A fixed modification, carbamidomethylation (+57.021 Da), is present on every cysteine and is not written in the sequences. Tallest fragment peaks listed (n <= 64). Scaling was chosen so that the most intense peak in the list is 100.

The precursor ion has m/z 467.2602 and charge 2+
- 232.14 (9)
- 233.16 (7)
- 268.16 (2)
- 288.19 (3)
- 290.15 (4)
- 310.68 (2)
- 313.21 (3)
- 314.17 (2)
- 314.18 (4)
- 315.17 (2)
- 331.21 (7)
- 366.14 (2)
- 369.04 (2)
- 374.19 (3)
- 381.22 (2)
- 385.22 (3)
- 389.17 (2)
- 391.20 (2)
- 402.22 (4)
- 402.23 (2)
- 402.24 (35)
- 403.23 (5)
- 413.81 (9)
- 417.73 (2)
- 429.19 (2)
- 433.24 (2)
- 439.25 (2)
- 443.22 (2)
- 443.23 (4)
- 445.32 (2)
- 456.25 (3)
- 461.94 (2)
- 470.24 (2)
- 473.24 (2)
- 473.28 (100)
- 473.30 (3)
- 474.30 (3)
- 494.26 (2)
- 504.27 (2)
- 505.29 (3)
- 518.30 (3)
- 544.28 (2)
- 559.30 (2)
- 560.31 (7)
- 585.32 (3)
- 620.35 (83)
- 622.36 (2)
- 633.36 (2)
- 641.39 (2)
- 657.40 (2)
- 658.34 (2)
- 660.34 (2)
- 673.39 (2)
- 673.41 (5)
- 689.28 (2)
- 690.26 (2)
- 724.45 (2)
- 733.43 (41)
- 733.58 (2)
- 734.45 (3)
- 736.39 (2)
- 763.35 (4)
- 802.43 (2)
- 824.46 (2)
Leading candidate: EALFAAVGR
Estimated confidence: 99%
Molecular formula: C42H68N12O12; Calculated monoisotopic mass: 932.5080 Da; Explained intensity: 68%; Bond coverage: 6 of 8; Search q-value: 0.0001; Protein: H(2):CoB-CoM heterodisulfide,ferredoxin reductase subunit C (NEF87_001641, A0ABY6HPB4); Protein positions: 60-68; Stretches of unproven order: E1-A2, G8-R9
Matched peaks:
232.14	y(2)
290.15	FAA internal
310.68	y(6)++
314.17	b(3)
314.18	y(3)-NH3
331.21	y(3)
385.22	y(4)-NH3
402.24	y(4)
403.23	ALFA internal
456.25	y(5)-NH3
473.28	y(5)
620.35	y(6)
733.43	y(7)

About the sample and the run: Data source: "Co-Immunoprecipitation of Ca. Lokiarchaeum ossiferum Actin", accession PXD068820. Derived from Candidatus Lokiarchaeum ossiferum. Conditions of this sample: material: formaldehyde-crosslinked cell lysate; treatment: anti-Lokiactin antibody pull-down; extract: immunoprecipitation, on-bead digest. The peptides come from proteins digested with trypsin. For these measurements the instrument was timsTOF HT.